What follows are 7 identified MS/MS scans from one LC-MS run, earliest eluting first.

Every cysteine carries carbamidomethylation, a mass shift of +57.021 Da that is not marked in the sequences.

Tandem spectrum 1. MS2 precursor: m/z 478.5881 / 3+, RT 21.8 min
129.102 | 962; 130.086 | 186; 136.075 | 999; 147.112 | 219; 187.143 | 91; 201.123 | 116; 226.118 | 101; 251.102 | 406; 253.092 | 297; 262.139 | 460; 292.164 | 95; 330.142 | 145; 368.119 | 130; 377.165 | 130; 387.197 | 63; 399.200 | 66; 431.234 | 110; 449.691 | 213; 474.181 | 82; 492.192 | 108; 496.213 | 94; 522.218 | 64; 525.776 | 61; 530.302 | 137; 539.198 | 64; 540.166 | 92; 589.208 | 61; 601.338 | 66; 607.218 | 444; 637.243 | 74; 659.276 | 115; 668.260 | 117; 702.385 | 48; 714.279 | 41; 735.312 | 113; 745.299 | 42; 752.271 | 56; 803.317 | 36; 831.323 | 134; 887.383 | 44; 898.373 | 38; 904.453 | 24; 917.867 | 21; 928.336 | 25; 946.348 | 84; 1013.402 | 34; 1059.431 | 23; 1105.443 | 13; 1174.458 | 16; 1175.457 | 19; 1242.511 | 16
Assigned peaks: 431.234 -> y4; 530.302 -> y5; 601.338 -> y6; 702.385 -> y7; 387.197 -> b3; 904.453 -> b8
Putative peptide: RTEPFTTAVANAR [90%]
Chemical formula: C61H100N20O20 | Monoisotopic mass: 1432.7423 Da | Intensity explained: 6% | Source protein: Conserved transmembrane protein (MSMEI_4373, I7G5A6)

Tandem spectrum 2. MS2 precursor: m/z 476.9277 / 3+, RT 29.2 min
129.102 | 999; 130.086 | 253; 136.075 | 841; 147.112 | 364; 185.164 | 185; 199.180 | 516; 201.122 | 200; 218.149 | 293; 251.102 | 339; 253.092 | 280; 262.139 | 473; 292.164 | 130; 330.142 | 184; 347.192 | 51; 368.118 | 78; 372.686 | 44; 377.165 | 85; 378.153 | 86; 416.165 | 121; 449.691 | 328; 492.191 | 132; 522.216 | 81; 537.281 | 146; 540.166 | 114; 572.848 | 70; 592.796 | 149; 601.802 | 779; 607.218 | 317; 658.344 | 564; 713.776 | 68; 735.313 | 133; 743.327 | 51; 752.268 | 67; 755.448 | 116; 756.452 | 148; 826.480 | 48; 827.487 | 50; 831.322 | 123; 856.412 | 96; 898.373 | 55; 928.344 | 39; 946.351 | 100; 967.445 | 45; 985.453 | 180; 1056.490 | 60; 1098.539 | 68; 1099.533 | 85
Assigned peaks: 147.112 -> y1; 218.149 -> y2; 347.192 -> y3; 537.281 -> y9^2; 601.802 -> y10^2; 658.344 -> y11^2; 129.102 -> y1-H2O; 130.086 -> y1-NH3; 201.122 -> y2-NH3; 592.796 -> y10-H2O^2; 199.180 -> a2
Putative peptide: LLEQAREELEAK [99%]
Chemical formula: C61H105N17O22 | Monoisotopic mass: 1427.7620 Da | Intensity explained: 44%

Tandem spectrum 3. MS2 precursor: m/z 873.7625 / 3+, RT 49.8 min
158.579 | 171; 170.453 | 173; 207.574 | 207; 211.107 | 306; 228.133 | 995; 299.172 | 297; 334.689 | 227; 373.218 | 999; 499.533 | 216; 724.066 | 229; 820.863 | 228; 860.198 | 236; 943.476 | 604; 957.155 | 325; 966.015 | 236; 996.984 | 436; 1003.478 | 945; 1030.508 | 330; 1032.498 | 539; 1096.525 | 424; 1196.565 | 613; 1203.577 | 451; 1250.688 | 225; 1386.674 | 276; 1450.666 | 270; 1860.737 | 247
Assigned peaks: 373.218 -> y3; 943.476 -> y9; 1003.478 -> y19^2; 1096.525 -> y21^2; 1196.565 -> y23^2; 228.133 -> b2; 299.172 -> b3; 211.107 -> b2-NH3
Putative peptide: VQAESVSGFETVSAHFPSGLTDPTR [90%]
Chemical formula: C114H175N31O40 | Monoisotopic mass: 2618.2613 Da | Intensity explained: 51%

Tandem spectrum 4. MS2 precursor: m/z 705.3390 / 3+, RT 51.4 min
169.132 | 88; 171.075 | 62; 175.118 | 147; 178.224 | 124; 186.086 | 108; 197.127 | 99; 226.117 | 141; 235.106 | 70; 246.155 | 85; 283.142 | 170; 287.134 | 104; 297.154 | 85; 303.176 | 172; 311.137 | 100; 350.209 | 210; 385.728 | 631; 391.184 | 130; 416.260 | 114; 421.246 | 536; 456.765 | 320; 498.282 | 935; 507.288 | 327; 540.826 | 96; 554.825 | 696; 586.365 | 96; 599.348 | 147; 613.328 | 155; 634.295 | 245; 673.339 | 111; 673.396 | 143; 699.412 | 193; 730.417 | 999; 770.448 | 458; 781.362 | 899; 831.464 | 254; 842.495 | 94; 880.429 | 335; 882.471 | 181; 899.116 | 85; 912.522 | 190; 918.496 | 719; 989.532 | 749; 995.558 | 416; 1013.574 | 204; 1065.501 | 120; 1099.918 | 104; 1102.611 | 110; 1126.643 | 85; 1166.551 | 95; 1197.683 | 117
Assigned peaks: 175.118 -> y1; 246.155 -> y2; 634.295 -> y5; 781.362 -> y6; 391.184 -> y6^2; 880.429 -> y7; 1065.501 -> y9; 1166.551 -> y10; 311.137 -> b2; 283.142 -> a2
Putative peptide: YFENPTPVTGQVFCEVAR [90%]
Chemical formula: C95H140N24O29S | Monoisotopic mass: 2112.9939 Da | Intensity explained: 18%
Likely co-fragmented peptide: RSTVALAAAATLASTGSAVIGAR, charge 3, m/z 705.73; its peaks: 303.176 -> y3; 416.260 -> y4; 586.365 -> y6; 673.396 -> y7; 699.412 -> b7; 730.417 -> y8; 770.448 -> b8; 831.464 -> y9; 912.522 -> b10; 918.496 -> y10; 989.532 -> y11; 1013.574 -> b11; 1102.611 -> y12; 1197.683 -> b13

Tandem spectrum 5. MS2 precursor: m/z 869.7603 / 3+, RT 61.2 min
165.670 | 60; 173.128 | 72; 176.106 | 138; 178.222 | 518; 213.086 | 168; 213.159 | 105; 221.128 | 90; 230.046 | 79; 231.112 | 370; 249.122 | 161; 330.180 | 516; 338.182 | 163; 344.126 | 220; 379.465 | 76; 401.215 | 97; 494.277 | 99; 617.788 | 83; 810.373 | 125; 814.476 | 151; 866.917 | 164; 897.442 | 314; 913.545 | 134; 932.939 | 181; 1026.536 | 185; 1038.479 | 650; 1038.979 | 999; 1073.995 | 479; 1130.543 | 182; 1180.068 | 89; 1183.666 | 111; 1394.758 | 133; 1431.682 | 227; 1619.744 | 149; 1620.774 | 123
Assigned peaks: 338.182 -> y2; 897.442 -> y7; 1431.682 -> y12; 1619.744 -> y14; 810.373 -> y14^2; 866.917 -> y15^2; 1038.479 -> y18^2; 1073.995 -> y19^2; 1130.543 -> y20^2; 1180.068 -> y21^2; 249.122 -> b2; 231.112 -> b2-H2O; 330.180 -> b3-H2O; 221.128 -> a2; 213.086 -> internal PD; 213.159 -> internal VI; 344.126 -> internal PDM; 1038.979 -> y18^2 isotope
Putative peptide: FTVIAPDMIGMGFSDKPVAYEYR [90%]
Chemical formula: C120H179N27O34S2 | Monoisotopic mass: 2606.2549 Da | Intensity explained: 70% | Source protein: Alpha/beta hydrolase fold (MSMEG_2777, A0QW20)

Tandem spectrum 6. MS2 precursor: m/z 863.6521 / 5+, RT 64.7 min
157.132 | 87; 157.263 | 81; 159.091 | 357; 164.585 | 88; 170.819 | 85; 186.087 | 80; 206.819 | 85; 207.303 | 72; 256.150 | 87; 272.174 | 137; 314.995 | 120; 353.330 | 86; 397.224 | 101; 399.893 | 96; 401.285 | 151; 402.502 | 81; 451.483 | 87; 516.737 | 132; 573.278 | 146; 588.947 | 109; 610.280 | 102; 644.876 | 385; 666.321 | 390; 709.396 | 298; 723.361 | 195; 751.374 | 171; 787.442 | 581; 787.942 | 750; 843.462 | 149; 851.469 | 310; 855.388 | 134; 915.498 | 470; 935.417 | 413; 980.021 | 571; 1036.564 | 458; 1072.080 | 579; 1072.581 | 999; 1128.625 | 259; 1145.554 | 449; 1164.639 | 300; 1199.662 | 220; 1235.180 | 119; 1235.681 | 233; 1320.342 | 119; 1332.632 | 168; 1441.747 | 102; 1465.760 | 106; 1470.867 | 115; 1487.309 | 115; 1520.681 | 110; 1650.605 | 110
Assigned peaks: 401.285 -> y3; 644.876 -> y11^2; 709.396 -> y12^2; 787.442 -> y14^2; 851.469 -> y15^2; 915.498 -> y16^2; 980.021 -> y17^2; 1036.564 -> y18^2; 1072.080 -> y19^2; 1128.625 -> y20^2; 1199.662 -> y22^2; 1235.180 -> y23^2; 935.417 -> b8; 516.737 -> b9^2; 1145.554 -> b10; 573.278 -> b10^2; 666.321 -> b11^2; 751.374 -> b13^2; 186.087 -> internal GQ; 397.224 -> internal PIW; 159.091 -> imm(W); 787.942 -> y14^2 isotope; 1072.581 -> y19^2 isotope; 1235.681 -> y23^2 isotope
Putative peptide: ESNGDRYLPIWIGQSEAAAIALEQQGVEPARPLTHDLIR [90%]
Chemical formula: C190H301N55O60 | Monoisotopic mass: 4313.2193 Da | Intensity explained: 73% | Source protein: BFN domain-containing protein (MSMEG_3645, A0QYG0)

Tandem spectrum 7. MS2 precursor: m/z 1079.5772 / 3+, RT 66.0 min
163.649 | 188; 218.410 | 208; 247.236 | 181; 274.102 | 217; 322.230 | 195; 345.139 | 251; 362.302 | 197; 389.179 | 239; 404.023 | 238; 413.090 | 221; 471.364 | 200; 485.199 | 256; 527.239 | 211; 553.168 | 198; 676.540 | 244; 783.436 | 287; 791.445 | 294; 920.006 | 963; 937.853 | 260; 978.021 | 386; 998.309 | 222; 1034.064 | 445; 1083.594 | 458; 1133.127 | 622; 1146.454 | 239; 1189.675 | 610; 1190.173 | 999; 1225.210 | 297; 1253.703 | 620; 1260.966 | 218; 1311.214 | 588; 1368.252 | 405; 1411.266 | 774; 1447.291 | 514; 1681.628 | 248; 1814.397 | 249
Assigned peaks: 791.445 -> y14^2; 920.006 -> y16^2; 1034.064 -> y18^2; 1083.594 -> y19^2; 1133.127 -> y20^2; 1189.675 -> y21^2; 1253.703 -> y23^2; 1311.214 -> y24^2; 1411.266 -> y26^2; 274.102 -> b3; 345.139 -> b4; 485.199 -> b6-H2O; 1190.173 -> y21^2 isotope
Putative peptide: ASDAASLDGALVVLDWAPHRPNGPLPNLLTR [90%]
Chemical formula: C144H230N42O43 | Monoisotopic mass: 3235.7102 Da | Intensity explained: 55%

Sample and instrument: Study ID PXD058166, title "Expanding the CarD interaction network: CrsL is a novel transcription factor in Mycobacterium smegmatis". The material is from Mycolicibacterium smegmatis. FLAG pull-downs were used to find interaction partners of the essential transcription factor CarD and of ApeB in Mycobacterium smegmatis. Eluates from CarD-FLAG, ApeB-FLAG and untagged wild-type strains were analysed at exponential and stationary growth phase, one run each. Conditions of this sample: material: cells; genotype: ApeB-FLAG; treatment: anhydrotetracycline induction; dose: 10 ng/mL anhydrotetracycline; time: stationary phase (24 h); medium: Middlebrook 7H9 with 0.2% glycerol and 0.05% Tween 80; extract: anti-FLAG immunoprecipitation eluate. The peptides come from proteins digested with trypsin. MS instrument: Orbitrap Fusion Lumos | fragmentation: HCD.